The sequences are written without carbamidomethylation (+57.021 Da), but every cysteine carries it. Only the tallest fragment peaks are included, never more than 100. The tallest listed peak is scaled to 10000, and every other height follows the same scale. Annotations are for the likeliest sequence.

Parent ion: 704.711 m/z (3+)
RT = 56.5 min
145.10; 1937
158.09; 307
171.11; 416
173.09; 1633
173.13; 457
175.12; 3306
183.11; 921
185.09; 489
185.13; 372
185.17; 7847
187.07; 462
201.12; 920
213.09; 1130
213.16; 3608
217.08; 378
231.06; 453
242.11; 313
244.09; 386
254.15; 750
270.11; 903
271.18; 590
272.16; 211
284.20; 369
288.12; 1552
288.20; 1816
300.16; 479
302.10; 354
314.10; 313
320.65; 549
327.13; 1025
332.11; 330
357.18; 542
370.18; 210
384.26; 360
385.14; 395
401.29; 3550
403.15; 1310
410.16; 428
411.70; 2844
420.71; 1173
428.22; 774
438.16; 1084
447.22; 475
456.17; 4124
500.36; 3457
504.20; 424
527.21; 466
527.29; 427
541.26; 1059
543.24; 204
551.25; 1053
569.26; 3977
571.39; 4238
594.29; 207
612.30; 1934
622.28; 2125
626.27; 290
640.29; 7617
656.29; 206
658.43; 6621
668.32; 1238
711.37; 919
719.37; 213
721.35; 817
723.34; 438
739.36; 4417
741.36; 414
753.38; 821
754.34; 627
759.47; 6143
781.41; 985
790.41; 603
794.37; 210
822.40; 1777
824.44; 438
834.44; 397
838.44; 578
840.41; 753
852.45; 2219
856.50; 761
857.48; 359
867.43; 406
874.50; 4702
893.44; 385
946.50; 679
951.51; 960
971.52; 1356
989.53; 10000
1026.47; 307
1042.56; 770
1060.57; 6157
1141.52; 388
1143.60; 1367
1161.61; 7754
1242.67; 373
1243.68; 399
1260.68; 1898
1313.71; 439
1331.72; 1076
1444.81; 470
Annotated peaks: 145.10 internal TA-CO, 158.09 y1-NH3, 171.11 internal AV, 173.09 internal TA, 173.13 internal VT-CO, 175.12 y1, 183.11 internal VT-H2O, 185.09 internal PD-CO, 185.13 internal LA, 185.17 a2, 187.07 internal GE, 201.12 internal VT, 213.09 internal PD, 213.16 b2, 217.08 internal DT, 231.06 internal DD, 244.09 internal GGE, 254.15 internal AVT-H2O, 270.11 internal PDG, 271.18 y2-NH3, 272.16 internal AVT, 284.20 internal LAV, 288.12 internal TAD, 288.20 y2, 300.16 internal GEL, 302.10 internal ADD, 314.10 internal DDT-H2O, 327.13 internal PDGG, 332.11 internal DDT, 357.18 internal GGEL, 384.26 y3-NH3, 401.29 y3, 403.15 internal TADD, 456.17 internal PDGGE, 500.36 y4, 569.26 internal PDGGEL, 571.39 y5, 658.43 y6, 668.32 b7, 759.47 y7, 781.41 b8, 834.44 b9-H2O, 852.45 b9, 856.50 y8-H2O, 874.50 y8, 951.51 b10, 971.52 y9-H2O, 989.53 y9, 1042.56 y10-H2O, 1060.57 y10, 1143.60 y11-H2O, 1161.61 y11, 1242.67 y12-H2O, 1243.68 y12-H2O isotope, 1260.68 y12, 1313.71 y13-H2O, 1331.72 y13, 1444.81 y14
Candidates:
1. VLPDGGELAVTADDTSAVLLR, probability 99%
PTMs: none
Elemental formula: C91H154N24O33
Monoisotopic mass: 2111.1110 Da
Share of listed intensity explained: 74%
Cleavages seen: 15 of 20
Source protein: Myo-inositol 2-dehydrogenase (FRAAL3556, Q0RJW1)
Position in protein: 211-231
Organism: Frankia alni
Neutral mass: 2111.111 Da
Order not shown by the fragments: V1-L2, P3-E7

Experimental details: Species: Frankia alni ACN14a. Sample details: strain: ACN14a. The protein sample was treated with trypsin for digestion. Instrument used: Q Exactive.